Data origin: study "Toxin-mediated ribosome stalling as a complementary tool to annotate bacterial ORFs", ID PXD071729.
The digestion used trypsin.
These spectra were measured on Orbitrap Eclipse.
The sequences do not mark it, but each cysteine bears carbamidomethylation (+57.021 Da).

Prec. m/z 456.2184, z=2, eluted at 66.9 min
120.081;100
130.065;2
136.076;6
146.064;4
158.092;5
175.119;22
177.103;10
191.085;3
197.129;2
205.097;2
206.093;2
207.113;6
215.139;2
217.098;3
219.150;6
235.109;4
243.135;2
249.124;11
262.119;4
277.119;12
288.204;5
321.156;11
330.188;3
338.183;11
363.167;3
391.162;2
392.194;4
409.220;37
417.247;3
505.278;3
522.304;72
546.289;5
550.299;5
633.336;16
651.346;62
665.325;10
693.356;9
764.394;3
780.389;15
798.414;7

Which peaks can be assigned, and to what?
Imm-F	120.081
y1-NH3	158.092
y1	175.119
a2	191.085
y2	288.204
y3	417.247
y4	546.289
y5	693.356
y6	780.389

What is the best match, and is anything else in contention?
- MSFEELR, 0.99
Looks chimeric with: GGFELAYR, charge 2, m/z 456.73; its peaks: b3 262.119, y2 338.183, b4 391.162, y3 409.220, y4 522.304, y5 651.346, y6 798.414